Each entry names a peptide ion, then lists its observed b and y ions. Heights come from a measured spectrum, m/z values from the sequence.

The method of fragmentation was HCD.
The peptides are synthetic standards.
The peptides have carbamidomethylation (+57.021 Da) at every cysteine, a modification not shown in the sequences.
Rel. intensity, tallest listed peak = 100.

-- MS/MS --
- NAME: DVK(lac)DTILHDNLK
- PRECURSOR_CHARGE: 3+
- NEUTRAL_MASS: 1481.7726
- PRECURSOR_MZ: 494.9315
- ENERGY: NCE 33
# M/Z,intensity %,assignment
1068.568,32,y9
953.541,36,y8
852.494,26,y7
739.410,100,y6
634.846,62,y10++
626.326,95,y5
534.788,38,y9++
489.267,49,y4
477.274,22,y8++
426.751,9,y7++
415.219,12,b3
374.240,33,y3
370.208,12,y6++
316.150,44,b5++
313.666,23,y5++
260.197,16,y2
215.103,26,b2
147.113,69,y1

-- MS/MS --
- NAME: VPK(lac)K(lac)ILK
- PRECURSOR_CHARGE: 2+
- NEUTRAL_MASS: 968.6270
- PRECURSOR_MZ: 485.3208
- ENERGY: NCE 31
# M/Z,intensity %,assignment
870.566,18,y6
823.529,1,b6
773.513,11,y5
710.445,3,b5
597.361,6,b4
573.397,5,y4
435.787,100,y6++
397.245,1,b3
373.281,1,y3
260.197,5,y2
197.128,4,b2
147.113,14,y1

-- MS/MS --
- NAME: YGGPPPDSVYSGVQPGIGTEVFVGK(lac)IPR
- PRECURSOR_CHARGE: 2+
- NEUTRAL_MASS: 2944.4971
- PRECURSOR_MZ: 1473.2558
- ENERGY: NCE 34
# M/Z,intensity %,assignment
1913.049,16,y18
1826.017,16,y17
1768.996,6,y16
1669.927,16,y15
1541.869,100,y14
1444.816,9,y13
1404.643,5,b14
1387.794,5,y12
1334.703,9,y25++
1286.176,10,y24++
1276.584,4,b13
1274.710,38,y11
1217.689,5,y10
1177.516,2,b12
1120.495,3,b11
1116.641,7,y9
1033.463,3,b10
987.599,16,y8
888.530,17,y7
870.399,9,b9
771.331,5,b8
741.462,9,y6
684.299,7,b7
642.393,30,y5
585.372,4,y4
472.219,11,b5
385.256,11,y3
375.166,9,b4
278.114,13,b3
272.172,35,y2
221.092,4,b2
175.119,11,y1

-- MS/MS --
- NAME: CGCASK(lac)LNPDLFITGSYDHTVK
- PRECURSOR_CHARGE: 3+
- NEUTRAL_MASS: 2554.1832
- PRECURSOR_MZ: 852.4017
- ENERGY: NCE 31
# M/Z,intensity %,assignment
1592.796,11,y14
1495.743,3,y13
1380.716,13,y12
1267.632,32,y11
1120.563,40,y10
1089.557,22,y19++
1060.455,11,b9
1010.523,1,y17++
1007.479,100,y9
963.402,41,b8
910.465,8,y16++
906.432,100,y8
897.413,14,b16++
796.901,33,y14++
762.378,29,y6
736.275,4,b6
690.862,7,y12++
634.320,28,y11++
599.315,2,y5
560.785,20,y10++
504.243,33,y9++
484.288,33,y4
482.205,4,b8++
453.719,21,y8++
425.209,10,y7++
425.183,1,b7++
347.229,11,y3
147.113,18,y1

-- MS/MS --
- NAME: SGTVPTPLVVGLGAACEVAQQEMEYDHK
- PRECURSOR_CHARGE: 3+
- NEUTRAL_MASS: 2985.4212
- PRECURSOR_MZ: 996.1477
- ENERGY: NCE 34
# M/Z,intensity %,assignment
1865.779,24,y16
1808.758,6,y15
1737.721,11,y14
1666.684,20,y13
1506.653,8,y12
1377.610,14,y11
1321.633,7,y24++
1278.542,47,y10
1222.583,13,y22++
1207.505,14,y9
1117.514,8,y20++
1079.446,16,y8
1067.980,9,y19++
1018.446,6,y18++
951.388,20,y7
933.393,8,y16++
822.345,19,y6
691.305,19,y5
562.262,21,y4
399.199,13,y3
345.177,11,b4
284.172,41,y2
246.108,100,b3
200.103,35,y3++
147.113,16,y1
145.061,6,b2

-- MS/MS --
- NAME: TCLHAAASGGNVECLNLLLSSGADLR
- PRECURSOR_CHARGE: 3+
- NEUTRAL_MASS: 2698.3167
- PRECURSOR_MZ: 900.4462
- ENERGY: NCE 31
# M/Z,intensity %,assignment
1560.805,2,y14
1541.683,5,b15
1431.762,6,y13
1428.599,1,b14
1271.732,4,y12
1268.569,9,b13
1158.648,30,y11
1139.526,12,b12
1085.025,8,b21++
1059.036,1,y21++
1044.605,15,y10
1040.458,33,b11
1023.518,2,y20++
941.451,6,b18++
931.521,66,y9
926.415,5,b10
884.909,26,b17++
869.393,3,b9
828.367,13,b16++
818.437,100,y8
812.372,14,b8
771.345,8,b15++
725.340,11,b7
714.803,2,b14++
705.353,88,y7
654.303,23,b6
634.788,6,b13++
618.321,30,y6
583.266,11,b5
570.267,15,b12++
531.289,12,y5
520.733,18,b11++
512.229,46,b4
466.264,2,y9++
403.230,5,y3
375.170,7,b3
363.174,2,b7++
353.180,1,y7++
288.203,90,y2
262.086,6,b2
175.119,39,y1

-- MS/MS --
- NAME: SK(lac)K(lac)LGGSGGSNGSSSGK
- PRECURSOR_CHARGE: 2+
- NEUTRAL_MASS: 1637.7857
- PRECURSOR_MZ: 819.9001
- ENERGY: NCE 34
# M/Z,intensity %,assignment
1351.645,26,y15
1151.529,59,y14
1038.445,100,y13
981.423,28,y12
924.402,12,y11
837.370,18,y10
780.348,11,y9
522.252,20,y6
488.271,93,b3
465.230,9,y5
378.198,10,y4
288.155,42,b2

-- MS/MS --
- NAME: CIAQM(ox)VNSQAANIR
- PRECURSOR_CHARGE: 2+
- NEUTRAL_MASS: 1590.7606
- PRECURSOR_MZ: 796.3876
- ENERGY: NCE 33
# M/Z,intensity %,assignment
1417.656,34,b13
1119.557,21,y10
972.522,63,y9
873.454,100,y8
759.411,48,y7
672.379,18,y6
544.320,38,y5
473.283,25,y4
345.159,22,b3
288.203,13,y2
175.119,77,y1

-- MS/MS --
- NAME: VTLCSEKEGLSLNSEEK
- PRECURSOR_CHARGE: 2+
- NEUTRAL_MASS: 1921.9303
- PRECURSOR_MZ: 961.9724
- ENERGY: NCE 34
# M/Z,intensity %,assignment
919.473,100,y8
861.914,5,y15++
806.389,30,y7
606.273,17,y5
559.282,5,b10++
405.198,42,y3
314.207,6,b3
276.155,39,y2
201.123,10,b2
147.113,17,y1

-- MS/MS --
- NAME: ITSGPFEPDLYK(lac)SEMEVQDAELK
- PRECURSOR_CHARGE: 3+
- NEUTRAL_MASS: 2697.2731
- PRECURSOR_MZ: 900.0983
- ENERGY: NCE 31
# M/Z,intensity %,assignment
1636.774,13,b14
1478.704,8,y12
1278.588,60,y11
1220.583,43,b11
1191.556,73,y10
1155.528,7,b20++
1062.514,56,y9
1062.496,56,b18++
1057.520,41,b10
983.969,8,y16++
944.436,9,b9
931.473,67,y8
821.387,7,y13++
802.430,28,y7
739.856,18,y12++
732.356,100,b7
703.362,32,y6
575.304,54,y5
460.277,57,y4
389.239,17,y3
359.193,27,b4
288.155,12,y5++
260.197,70,y2
215.139,7,b2
147.113,53,y1

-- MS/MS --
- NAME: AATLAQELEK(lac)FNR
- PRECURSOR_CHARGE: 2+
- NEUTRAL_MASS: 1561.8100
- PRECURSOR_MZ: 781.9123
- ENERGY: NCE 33
# M/Z,intensity %,assignment
1420.743,5,y11
1319.695,15,y10
1206.611,100,y9
1135.574,83,y8
1007.516,60,y7
878.473,55,y6
765.389,43,y5
685.352,5,b7
636.346,34,y4
556.309,2,b6
436.230,25,y3
428.250,9,b5
357.213,17,b4
289.162,14,y2
244.129,57,b3
175.119,22,y1
143.081,14,b2

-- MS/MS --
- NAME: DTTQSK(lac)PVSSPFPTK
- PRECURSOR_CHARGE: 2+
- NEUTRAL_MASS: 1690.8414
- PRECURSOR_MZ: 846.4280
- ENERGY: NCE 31
# M/Z,intensity %,assignment
1576.822,1,y14
1374.726,1,y12
1246.668,18,y11
1159.636,12,y10
959.520,100,y9
862.467,4,y8
830.389,1,b7
763.398,10,y7
733.336,4,b6
676.366,12,y6
589.334,22,y5
580.322,2,y10++
533.220,8,b5
492.282,3,y4
446.188,3,b4
415.698,1,b7++
345.213,33,y3
318.130,1,b3
248.160,2,y2
217.082,16,b2
147.113,10,y1

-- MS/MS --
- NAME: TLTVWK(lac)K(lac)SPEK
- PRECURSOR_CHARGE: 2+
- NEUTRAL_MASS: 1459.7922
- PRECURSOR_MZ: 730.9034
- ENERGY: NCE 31
# M/Z,intensity %,assignment
1246.668,19,y9
1145.620,13,y8
1046.552,55,y7
1001.567,5,b7
860.472,45,y6
801.451,1,b6
660.356,16,y5
601.334,5,b5
523.779,10,y7++
460.240,24,y4
430.740,3,y6++
415.255,7,b4
373.208,17,y3
316.187,18,b3
276.155,4,y2
215.139,23,b2
147.113,100,y1